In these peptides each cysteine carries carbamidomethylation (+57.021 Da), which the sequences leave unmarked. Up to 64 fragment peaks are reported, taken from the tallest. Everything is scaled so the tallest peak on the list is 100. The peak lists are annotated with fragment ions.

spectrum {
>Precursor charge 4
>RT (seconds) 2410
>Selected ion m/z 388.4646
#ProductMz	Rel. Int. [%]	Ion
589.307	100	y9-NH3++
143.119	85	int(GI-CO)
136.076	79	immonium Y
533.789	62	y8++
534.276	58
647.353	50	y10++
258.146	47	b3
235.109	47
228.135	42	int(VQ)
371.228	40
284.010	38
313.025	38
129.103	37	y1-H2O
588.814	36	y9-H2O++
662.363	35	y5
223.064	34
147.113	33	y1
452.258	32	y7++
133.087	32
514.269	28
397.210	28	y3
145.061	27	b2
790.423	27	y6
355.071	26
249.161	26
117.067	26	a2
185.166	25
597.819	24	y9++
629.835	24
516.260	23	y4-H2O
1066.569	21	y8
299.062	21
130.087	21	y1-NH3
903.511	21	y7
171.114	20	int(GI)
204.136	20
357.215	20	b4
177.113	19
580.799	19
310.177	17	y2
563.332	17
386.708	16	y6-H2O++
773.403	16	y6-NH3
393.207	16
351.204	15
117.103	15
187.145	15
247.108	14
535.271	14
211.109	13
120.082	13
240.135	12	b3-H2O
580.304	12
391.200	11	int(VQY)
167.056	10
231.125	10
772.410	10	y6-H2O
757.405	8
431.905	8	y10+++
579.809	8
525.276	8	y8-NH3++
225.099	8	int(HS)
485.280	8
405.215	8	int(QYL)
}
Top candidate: SGIVQYLQKHSYK, 99%
PTMs: none
Calculated monoisotopic mass: 1549.8253 Da
Bonds covered: 10 of 12
Protein match: Endoplasmic reticulum aminopeptidase 1 (ERAP1, Q9NZ08)
Position in protein: 459-471
Organism: Homo sapiens
Residues the ladder does not order: S1-G2, K9-H10

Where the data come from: The sample originates from Homo sapiens. Proteolysis was carried out with trypsin. Fragmentation was carried out by HCD.